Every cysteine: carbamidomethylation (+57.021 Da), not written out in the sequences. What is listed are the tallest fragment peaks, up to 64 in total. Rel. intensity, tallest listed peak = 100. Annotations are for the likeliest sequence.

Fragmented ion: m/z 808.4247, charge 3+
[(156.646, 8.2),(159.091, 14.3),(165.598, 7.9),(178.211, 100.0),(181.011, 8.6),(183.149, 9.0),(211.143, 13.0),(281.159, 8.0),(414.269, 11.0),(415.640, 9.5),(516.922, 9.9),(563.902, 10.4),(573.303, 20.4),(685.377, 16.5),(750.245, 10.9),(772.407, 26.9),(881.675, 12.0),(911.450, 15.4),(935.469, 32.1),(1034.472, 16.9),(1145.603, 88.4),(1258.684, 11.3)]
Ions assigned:
159.091,immonium W
183.149,int. LP-CO
211.143,int. LP
573.303,y(9) 2+
685.377,y(5)
772.407,y(6)
935.469,y(7)
1034.472,b(11)-H2O
1145.603,y(9)
1258.684,y(10)
Peptide matches:
1. GLSYSDATVGTILPLYSPNLWR: 0.60

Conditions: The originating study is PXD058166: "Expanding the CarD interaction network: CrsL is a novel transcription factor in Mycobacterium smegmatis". The origin of the sample is Mycolicibacterium smegmatis. Recorded for this sample: material: cells; genotype: ApeB-FLAG; treatment: anhydrotetracycline induction; dose: 10 ng/mL anhydrotetracycline; time: stationary phase (24 h); medium: Middlebrook 7H9 with 0.2% glycerol and 0.05% Tween 80; extract: anti-FLAG immunoprecipitation eluate. Protease used: trypsin. Data were collected with HCD fragmentation on Orbitrap Fusion Lumos.